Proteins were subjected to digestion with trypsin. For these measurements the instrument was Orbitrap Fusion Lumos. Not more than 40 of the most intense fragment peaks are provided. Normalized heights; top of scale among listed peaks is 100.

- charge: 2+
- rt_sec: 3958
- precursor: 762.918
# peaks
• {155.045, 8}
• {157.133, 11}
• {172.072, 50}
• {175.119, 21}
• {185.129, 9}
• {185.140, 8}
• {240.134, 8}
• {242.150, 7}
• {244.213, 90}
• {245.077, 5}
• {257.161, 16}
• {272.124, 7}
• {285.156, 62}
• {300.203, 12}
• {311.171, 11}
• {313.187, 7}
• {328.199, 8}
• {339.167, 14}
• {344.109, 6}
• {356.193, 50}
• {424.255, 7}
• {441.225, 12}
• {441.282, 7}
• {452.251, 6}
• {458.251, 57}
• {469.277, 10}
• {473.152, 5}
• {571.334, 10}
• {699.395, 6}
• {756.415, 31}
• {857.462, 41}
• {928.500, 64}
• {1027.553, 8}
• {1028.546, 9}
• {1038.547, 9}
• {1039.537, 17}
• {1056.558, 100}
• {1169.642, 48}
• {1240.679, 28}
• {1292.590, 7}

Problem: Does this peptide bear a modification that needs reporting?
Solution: Negative.

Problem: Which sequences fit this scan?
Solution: GNIAIQATGQIPWR
Est. probability: 0.99
Also possible: nothing close

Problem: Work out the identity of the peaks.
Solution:
- b2-17, 155.045
- IA-28 internal, 157.133
- b2, 172.072
- y1, 175.119
- IA internal, 185.129
- IQ internal, 242.150
- a3, 257.161
- b3, 285.156
- AIQ internal, 313.187
- a4, 328.199
- b4-17, 339.167
- b4, 356.193
- y3-17, 441.225
- a5, 441.282
- b5-17, 452.251
- y3, 458.251
- b5, 469.277
- y4, 571.334
- y5, 699.395
- y6, 756.415
- y7, 857.462
- y8, 928.500
- y9-18, 1038.547
- y9-17, 1039.537
- y9, 1056.558
- y10, 1169.642
- y11, 1240.679